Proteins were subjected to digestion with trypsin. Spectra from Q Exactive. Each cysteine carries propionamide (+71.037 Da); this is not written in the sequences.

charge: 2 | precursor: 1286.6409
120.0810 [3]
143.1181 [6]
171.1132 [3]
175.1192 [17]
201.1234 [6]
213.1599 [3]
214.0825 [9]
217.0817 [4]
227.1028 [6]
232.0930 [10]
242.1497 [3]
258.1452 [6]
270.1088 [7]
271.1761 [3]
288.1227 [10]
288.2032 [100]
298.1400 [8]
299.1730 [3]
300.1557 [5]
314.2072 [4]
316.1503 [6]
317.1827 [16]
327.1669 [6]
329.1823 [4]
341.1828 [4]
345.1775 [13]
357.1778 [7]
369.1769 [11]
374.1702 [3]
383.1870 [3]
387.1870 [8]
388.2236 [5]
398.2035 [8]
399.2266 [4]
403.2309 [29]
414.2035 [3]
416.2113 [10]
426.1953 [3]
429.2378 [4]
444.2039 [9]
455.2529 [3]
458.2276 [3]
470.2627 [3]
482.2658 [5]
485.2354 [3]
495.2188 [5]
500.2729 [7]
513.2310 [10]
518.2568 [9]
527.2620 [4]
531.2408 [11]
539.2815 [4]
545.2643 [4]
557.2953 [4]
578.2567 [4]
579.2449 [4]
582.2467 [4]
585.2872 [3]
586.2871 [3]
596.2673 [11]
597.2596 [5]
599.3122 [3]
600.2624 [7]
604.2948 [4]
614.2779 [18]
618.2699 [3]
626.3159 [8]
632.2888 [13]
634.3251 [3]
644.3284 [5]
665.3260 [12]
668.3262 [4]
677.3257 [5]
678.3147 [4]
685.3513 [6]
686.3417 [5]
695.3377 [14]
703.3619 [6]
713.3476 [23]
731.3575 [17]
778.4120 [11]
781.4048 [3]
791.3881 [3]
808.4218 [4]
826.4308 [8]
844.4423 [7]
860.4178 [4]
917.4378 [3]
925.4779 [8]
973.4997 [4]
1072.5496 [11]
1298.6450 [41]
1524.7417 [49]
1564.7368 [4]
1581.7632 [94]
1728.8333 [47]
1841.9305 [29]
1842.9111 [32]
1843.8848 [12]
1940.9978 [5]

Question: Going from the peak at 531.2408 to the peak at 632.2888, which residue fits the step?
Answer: For a gap of 101.0480, the match is threonine (T), with residue mass 101.0477.

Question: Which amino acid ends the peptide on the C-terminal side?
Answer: R, arginine.

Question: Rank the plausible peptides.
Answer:
1. SSGIADTVLFGPEPEFFLFDDIR [99%]

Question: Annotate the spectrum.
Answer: 120.08: immonium F, 143.12: int(GI-CO), 171.11: int(GI), 175.12: y1, 201.12: int(TV), 213.16: int(VL), 214.08: b3-H2O, 217.08: int(DT), 227.10: int(PE), 232.09: b3, 242.15: int(GIA), 258.15: int(SGI), 271.18: y2-NH3, 288.20: y2, 298.14: int(DTV-H2O), 300.16: int(IAD), 314.21: int(TVL), 316.15: int(DTV), 317.18: a4, 327.17: b4-H2O, 329.18: int(SGIA), 345.18: b4, 357.18: int(GIAD), 374.17: int(PEF), 387.19: int(ADTV), 398.20: b5-H2O, 403.23: y3, 416.21: b5, 429.24: int(DTVL), 513.23: b6-H2O, 518.26: y4, 531.24: b6, 604.29: a7, 614.28: b7-H2O, 632.29: b7, 634.33: int(PEFFL), 665.33: y5, 703.36: a8, 713.35: b8-H2O, 731.36: b8, 778.41: y6, 791.39: y13(2+), 826.43: b9-H2O, 844.44: b9, 925.48: y7, 973.50: b10-H2O, 1072.55: y8, 1298.65: y10, 1524.74: y12, 1564.74: y13-NH3, 1581.76: y13, 1728.83: y14, 1841.93: y15, 1941.00: y16